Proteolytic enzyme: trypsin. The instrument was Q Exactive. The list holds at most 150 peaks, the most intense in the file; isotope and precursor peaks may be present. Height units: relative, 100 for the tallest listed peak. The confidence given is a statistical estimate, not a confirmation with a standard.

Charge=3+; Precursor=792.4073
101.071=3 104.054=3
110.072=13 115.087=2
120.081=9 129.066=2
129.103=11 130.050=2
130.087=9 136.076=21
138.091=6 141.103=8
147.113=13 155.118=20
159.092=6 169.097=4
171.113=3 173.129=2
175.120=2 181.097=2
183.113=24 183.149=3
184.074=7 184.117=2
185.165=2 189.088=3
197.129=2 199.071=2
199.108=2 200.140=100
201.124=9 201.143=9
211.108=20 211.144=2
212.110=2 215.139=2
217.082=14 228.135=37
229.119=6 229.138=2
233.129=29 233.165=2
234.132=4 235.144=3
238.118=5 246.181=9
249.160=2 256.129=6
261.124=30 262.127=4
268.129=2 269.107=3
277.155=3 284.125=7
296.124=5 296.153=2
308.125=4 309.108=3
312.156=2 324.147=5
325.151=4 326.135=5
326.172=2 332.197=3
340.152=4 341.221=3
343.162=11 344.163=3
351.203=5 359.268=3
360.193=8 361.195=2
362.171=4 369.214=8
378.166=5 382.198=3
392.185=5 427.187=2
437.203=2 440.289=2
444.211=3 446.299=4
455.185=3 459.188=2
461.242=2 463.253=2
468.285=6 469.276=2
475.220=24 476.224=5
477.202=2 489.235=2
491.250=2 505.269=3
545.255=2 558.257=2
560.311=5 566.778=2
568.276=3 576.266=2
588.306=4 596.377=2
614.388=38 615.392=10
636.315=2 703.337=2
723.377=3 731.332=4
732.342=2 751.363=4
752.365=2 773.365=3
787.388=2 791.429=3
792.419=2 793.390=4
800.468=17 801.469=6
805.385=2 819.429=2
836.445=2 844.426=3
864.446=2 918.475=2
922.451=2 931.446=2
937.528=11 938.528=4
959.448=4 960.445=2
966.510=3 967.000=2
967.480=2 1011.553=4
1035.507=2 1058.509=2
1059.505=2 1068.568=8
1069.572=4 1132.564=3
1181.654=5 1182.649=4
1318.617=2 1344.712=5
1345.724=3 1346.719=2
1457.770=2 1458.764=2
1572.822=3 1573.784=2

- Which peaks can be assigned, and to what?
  [(147.113, "y_1"), (246.181, "y_2"), (359.268, "y_3"), (446.299, "y_4"), (614.388, "y_6"), (800.468, "y_7"), (937.528, "y_8"), (1068.568, "y_9"), (1181.654, "y_10"), (1344.712, "y_11"), (1572.822, "y_13"), (836.445, "y_14²⁺"), (966.510, "y_16²⁺"), (228.135, "b_2"), (343.162, "b_3"), (444.211, "b_4"), (129.103, "y_1-H2O"), (130.087, "y_1-NH3"), (215.139, "y_4-NH3²⁺"), (596.377, "y_6-H2O"), (211.108, "b_2-NH3"), (326.135, "b_3-NH3"), (427.187, "b_4-NH3"), (200.140, "a_2"), (141.103, "PA-CO internal"), (169.097, "PA internal"), (171.113, "TP-CO internal"), (173.129, "SL-CO internal"), (181.097, "TP-H2O internal"), (183.113, "SL-H2O internal"), (189.088, "DT-CO internal"), (199.071, "DT-H2O internal"), (199.108, "TP internal"), (201.124, "SL internal"), (217.082, "DT internal"), (229.119, "LD internal"), (233.129, "PY-CO internal"), (238.118, "PAS-H2O internal"), (249.160, "LY-CO internal"), (256.129, "PAS internal"), (261.124, "PY internal"), (269.107, "MH internal"), (277.155, "LY internal"), (296.153, "HW-CO internal"), (324.147, "HW internal"), (344.163, "TPY-H2O internal"), (360.193, "PYV internal"), (362.171, "TPY internal"), (369.214, "PASL internal"), (378.166, "YVD internal"), (392.185, "DLY internal"), (455.185, "MHW internal"), (461.242, "TPYV internal"), (468.285, "PASLV internal"), (475.220, "PYVD internal"), (477.202, "DTPY internal"), (491.250, "YVDL internal"), (505.269, "DLYL internal"), (545.255, "YLMH internal"), (588.306, "PYVDL internal"), (751.363, "PYVDLY internal"), (104.054, "imm M"), (110.072, "imm H"), (136.076, "imm Y"), (159.092, "imm W"), (184.117, "SL-H2O internal M+1"), (201.143, "a_2 M+1"), (212.110, "b_2-NH3 M+1"), (229.138, "b_2 M+1"), (234.132, "PY-CO internal M+1"), (262.127, "PY internal M+1"), (361.195, "PYV internal M+1"), (476.224, "PYVD internal M+1"), (615.392, "y_6 M+1"), (752.365, "PYVDLY internal M+1"), (801.469, "y_7 M+1"), (938.528, "y_8 M+1"), (1069.572, "y_9 M+1"), (1182.649, "y_10 M+1"), (1345.724, "y_11 M+1"), (1346.719, "y_11 M+2")]

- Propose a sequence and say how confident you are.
  NLDTPYVDLYLMHWPASLVK
Chance of being right: 99%

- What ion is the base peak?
  The ion at m/z 200.140 is a_2, corresponding to the first 2 residues (NL), charge 1+, minus CO.